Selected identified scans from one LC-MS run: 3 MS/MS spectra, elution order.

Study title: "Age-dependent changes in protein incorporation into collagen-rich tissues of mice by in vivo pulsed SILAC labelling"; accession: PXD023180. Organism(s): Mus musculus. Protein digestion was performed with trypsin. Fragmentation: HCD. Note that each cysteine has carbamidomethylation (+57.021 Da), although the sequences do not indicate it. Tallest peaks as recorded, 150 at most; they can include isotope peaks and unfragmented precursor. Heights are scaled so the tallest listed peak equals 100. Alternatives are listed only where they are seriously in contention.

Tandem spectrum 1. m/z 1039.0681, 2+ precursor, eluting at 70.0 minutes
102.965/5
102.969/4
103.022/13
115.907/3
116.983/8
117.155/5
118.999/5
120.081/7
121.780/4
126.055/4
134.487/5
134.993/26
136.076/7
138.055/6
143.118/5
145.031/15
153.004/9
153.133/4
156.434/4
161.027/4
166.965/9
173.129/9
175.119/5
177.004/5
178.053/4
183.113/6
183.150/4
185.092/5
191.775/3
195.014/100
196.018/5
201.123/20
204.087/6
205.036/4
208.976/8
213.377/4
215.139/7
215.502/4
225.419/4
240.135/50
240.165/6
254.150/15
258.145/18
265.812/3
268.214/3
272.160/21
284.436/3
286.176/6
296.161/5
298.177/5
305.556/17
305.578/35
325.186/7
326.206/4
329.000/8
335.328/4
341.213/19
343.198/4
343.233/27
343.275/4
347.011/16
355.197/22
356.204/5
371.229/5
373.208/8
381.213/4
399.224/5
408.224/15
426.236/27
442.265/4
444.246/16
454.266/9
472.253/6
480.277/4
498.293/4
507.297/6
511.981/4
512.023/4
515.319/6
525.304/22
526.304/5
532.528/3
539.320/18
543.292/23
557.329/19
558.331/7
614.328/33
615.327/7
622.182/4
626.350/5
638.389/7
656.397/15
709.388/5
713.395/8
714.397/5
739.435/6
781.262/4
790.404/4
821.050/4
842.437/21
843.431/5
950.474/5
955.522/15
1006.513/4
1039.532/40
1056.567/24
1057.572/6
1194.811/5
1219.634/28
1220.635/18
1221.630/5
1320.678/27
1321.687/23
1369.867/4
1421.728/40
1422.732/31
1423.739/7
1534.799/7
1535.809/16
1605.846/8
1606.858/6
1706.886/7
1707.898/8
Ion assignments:
153.133 → y1 +K(+6)
240.165 → y2 +S
341.213 → y3 +T
472.253 → y4 +M
614.328 → y6 +AA
713.395 → y7 +V
842.437 → y8 +E
955.522 → y9 +I
1056.567 → y10 +T
1219.634 → y11 +Y
1320.678 → y12 +T
1421.728 → y13 +T
1706.886 → y16 +TAL
201.123 → b2 +VT
258.145 → b3 +G
371.229 → b4 +L
656.397 → b7 +TAL
183.113 → b2-H2O
240.135 → b3-H2O
454.266 → b5-H2O
525.304 → b6-H2O
638.389 → b7-H2O
739.435 → b8-H2O
173.129 → a2
343.233 → a4
254.150 → internal-TGL-H2O
272.160 → internal-TGL
286.176 → internal-LTA
343.198 → internal-GLTA
373.208 → internal-TGLT
136.076 → immonium Y
526.304 → b6-H2O isotope
615.327 → y6 isotope
714.397 → y7 isotope
843.431 → y8 isotope
1057.572 → y10 isotope
1220.635 → y11 isotope
1221.630 → y11 2nd isotope
1321.687 → y12 isotope
1422.732 → y13 isotope
1423.739 → y13 2nd isotope
1707.898 → y16 isotope
Ranked matches:
* VTGLTALTTYTIEVAAMTSK(+6) - confident

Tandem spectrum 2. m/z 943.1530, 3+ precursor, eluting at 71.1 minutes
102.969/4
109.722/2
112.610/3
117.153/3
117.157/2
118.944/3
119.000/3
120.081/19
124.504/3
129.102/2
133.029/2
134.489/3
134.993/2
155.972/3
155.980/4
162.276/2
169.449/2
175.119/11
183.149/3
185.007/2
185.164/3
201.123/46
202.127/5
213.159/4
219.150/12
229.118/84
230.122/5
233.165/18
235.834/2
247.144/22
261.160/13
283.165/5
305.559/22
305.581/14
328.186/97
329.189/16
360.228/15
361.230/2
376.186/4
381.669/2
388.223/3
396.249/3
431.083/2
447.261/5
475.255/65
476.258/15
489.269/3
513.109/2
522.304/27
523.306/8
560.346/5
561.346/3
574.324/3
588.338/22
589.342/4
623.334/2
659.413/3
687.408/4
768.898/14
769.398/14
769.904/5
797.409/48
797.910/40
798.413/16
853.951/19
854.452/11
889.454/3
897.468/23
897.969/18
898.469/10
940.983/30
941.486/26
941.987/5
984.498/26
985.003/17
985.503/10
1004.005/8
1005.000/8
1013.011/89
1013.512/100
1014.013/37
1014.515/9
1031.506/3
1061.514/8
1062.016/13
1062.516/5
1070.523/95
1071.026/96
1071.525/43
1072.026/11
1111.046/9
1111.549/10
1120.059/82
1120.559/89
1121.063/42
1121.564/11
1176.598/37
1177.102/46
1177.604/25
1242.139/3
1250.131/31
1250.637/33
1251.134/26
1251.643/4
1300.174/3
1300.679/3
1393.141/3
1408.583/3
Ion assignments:
175.119 → y1 +R
522.304 → y4 +FVT
768.898 → y13++
797.409 → y14++ +G
853.951 → y15++ +L
897.468 → y16++ +S
940.983 → y17++ +S
984.498 → y18++ +S
1013.011 → y19++ +G
1070.523 → y20++ +D
1120.059 → y21++ +V
1176.598 → y22++ +L
1250.131 → y23++ +F
229.118 → b2 +DI
328.186 → b3 +V
475.255 → b4 +F
588.338 → b5 +L
687.408 → b6 +V
1004.005 → y19-H2O++
1061.514 → y20-H2O++
1062.016 → y20-NH3++
1111.046 → y21-H2O++
201.123 → a2
447.261 → a4
560.346 → a5
659.413 → a6
185.164 → internal-IV-CO
213.159 → internal-IV
219.150 → internal-VF-CO
233.165 → internal-FL-CO
247.144 → internal-VF
261.160 → internal-FL
360.228 → internal-IVF
120.081 → immonium F
202.127 → a2 isotope
230.122 → b2 isotope
329.189 → b3 isotope
361.230 → internal-IVF isotope
476.258 → b4 isotope
523.306 → y4 isotope
561.346 → a5 isotope
589.342 → b5 isotope
769.398 → y13++ isotope
769.904 → y13++ 2nd isotope
797.910 → y14++ isotope
798.413 → y14++ 2nd isotope
854.452 → y15++ isotope
897.969 → y16++ isotope
898.469 → y16++ 2nd isotope
941.486 → y17++ isotope
941.987 → y17++ 2nd isotope
985.003 → y18++ isotope
985.503 → y18++ 2nd isotope
1013.512 → y19++ isotope
1014.013 → y19++ 2nd isotope
1014.515 → y19++ 3rd isotope
1062.516 → y20-NH3++ isotope
1071.026 → y20++ isotope
1071.525 → y20++ 2nd isotope
1072.026 → y20++ 3rd isotope
1111.549 → y21-H2O++ isotope
1120.559 → y21++ isotope
1121.063 → y21++ 2nd isotope
1121.564 → y21++ 3rd isotope
1177.102 → y22++ isotope
1177.604 → y22++ 2nd isotope
1250.637 → y23++ isotope
1251.134 → y23++ 2nd isotope
1251.643 → y23++ 3rd isotope
Ranked matches:
* DIVFLVDGSSSLGPSNFNAIRDFVTR picked at isotope +1 - probable

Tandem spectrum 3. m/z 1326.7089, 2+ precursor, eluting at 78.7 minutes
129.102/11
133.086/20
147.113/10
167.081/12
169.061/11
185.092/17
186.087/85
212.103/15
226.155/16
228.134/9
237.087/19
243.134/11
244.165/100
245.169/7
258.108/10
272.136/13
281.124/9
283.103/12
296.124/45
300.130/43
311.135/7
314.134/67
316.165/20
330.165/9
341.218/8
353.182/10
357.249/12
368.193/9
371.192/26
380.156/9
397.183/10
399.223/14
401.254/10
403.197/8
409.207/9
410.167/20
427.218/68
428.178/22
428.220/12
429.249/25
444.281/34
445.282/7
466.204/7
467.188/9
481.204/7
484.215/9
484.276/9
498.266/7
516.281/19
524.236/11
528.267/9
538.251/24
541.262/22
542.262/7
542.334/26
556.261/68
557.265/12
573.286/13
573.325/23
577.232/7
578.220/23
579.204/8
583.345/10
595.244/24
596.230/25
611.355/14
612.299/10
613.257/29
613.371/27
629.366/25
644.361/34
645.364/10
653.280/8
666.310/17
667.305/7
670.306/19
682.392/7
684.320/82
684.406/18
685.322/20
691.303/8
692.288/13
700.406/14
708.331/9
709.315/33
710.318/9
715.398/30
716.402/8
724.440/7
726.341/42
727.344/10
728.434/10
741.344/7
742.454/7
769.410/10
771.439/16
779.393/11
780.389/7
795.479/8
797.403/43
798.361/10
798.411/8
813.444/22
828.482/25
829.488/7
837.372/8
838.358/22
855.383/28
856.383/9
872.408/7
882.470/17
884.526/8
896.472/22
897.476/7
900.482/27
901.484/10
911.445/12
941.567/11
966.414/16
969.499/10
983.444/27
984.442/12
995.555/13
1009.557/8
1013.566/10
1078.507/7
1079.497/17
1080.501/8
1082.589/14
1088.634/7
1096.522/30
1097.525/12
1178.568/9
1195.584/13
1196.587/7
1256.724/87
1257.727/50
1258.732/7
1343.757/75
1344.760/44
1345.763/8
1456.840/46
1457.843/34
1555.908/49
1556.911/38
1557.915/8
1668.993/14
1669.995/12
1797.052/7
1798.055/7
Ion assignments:
147.113 → y1 +K
244.165 → y2 +P
357.249 → y3 +L
444.281 → y4 +S
573.325 → y5 +E
644.361 → y6 +A
715.398 → y7 +A
828.482 → y8 +L
941.567 → y9 +I
1088.634 → y10 +F
1256.724 → y12 +PA
1343.757 → y13 +S
1456.840 → y14 +L
1555.908 → y15 +V
1668.993 → y16 +I
1797.052 → y17 +Q
186.087 → b2 +NA
300.130 → b3 +N
397.183 → b4 +P
484.215 → b5 +S
613.257 → b6 +E
726.341 → b7 +L
855.383 → b8 +E
983.444 → b9 +Q
1096.522 → b10 +I
1195.584 → b11 +V
129.102 → y1-H2O
226.155 → y2-H2O
169.061 → b2-NH3
283.103 → b3-NH3
380.156 → b4-NH3
466.204 → b5-H2O
467.188 → b5-NH3
595.244 → b6-H2O
596.230 → b6-NH3
708.331 → b7-H2O
709.315 → b7-NH3
837.372 → b8-H2O
838.358 → b8-NH3
966.414 → b9-NH3
1078.507 → b10-H2O
1079.497 → b10-NH3
1178.568 → b11-NH3
272.136 → a3
167.081 → internal-PS-H2O
185.092 → internal-PS
212.103 → internal-NP
243.134 → internal-EL
258.108 → internal-EQ
296.124 → internal-PSE-H2O
314.134 → internal-PSE
316.165 → internal-PAF
330.165 → internal-SEL
341.218 → internal-QIV
353.182 → internal-LEQ-H2O
371.192 → internal-LEQ
403.197 → internal-SPAF
427.218 → internal-PSEL
428.178 → internal-NPSE
429.249 → internal-PAFI
445.282 → internal-AFIL
484.276 → internal-LEQI
542.334 → internal-PAFIL
556.261 → internal-PSELE
613.371 → internal-PAFILA
684.320 → internal-PSELEQ
245.169 → y2 isotope
428.220 → internal-PSEL isotope
557.265 → internal-PSELE isotope
645.364 → y6 isotope
685.322 → internal-PSELEQ isotope
710.318 → b7-NH3 isotope
716.402 → y7 isotope
727.344 → b7 isotope
829.488 → y8 isotope
856.383 → b8 isotope
984.442 → b9 isotope
1080.501 → b10-NH3 isotope
1097.525 → b10 isotope
1196.587 → b11 isotope
1257.727 → y12 isotope
1258.732 → y12 2nd isotope
1344.760 → y13 isotope
1345.763 → y13 2nd isotope
1457.843 → y14 isotope
1556.911 → y15 isotope
1557.915 → y15 2nd isotope
1669.995 → y16 isotope
1798.055 → y17 isotope
Ranked matches:
* NANPSELEQIVLSPAFILAAESLPK picked at isotope +1 - probable